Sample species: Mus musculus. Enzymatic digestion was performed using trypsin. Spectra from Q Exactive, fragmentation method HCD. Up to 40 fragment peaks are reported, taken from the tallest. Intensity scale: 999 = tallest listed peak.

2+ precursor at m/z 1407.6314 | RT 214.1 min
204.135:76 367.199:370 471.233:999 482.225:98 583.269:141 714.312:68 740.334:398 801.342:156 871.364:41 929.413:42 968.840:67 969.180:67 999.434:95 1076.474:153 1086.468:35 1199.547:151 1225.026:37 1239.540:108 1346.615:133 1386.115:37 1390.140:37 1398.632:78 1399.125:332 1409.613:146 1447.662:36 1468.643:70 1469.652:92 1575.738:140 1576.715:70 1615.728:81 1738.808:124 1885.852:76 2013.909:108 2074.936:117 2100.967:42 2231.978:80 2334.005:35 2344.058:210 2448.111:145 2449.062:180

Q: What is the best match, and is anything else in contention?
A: RQADGPDMQSLFTQYFQSMTDYGK
Conf.: high, 99%

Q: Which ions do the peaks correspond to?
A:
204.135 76 y(2)
367.199 370 y(3)
471.233 999 b(4)
482.225 98 y(4)
583.269 141 y(5)
714.312 68 y(6)
740.334 398 b(7)
801.342 156 y(7)
871.364 41 b(8)
929.413 42 y(8)
968.840 67 unknown
969.180 67 unknown
999.434 95 b(9)
1076.474 153 y(9)
1086.468 35 b(10)
1199.547 151 b(11)
1225.026 37 unknown
1239.540 108 y(10)
1346.615 133 b(12)
1386.115 37 unknown
1390.140 37 unknown
1398.632 78 prec-H2O^2+
1399.125 332 prec-NH3^2+
1409.613 146 unknown
1447.662 36 b(13)
1468.643 70 y(12)
1469.652 92 y(12) isotope
1575.738 140 b(14)
1576.715 70 unknown
1615.728 81 y(13)
1738.808 124 b(15)
1885.852 76 b(16)
2013.909 108 b(17)
2074.936 117 y(17)
2100.967 42 b(18)
2231.978 80 b(19)
2334.005 35 unknown
2344.058 210 y(20)
2448.111 145 unknown
2449.062 180 unknown

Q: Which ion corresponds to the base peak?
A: m/z 471.233 is b(4): the first 4 residues (RQAD), charge 1+.

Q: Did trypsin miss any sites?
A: 1: after R1.

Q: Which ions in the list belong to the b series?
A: b4, b7, b8, b9, b10, b11, b12, b13, b14, b15, b16, b17, b18 and b19.

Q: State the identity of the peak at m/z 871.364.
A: The peak at m/z 871.364 is b(8): the first 8 residues (RQADGPDM), charge 1+.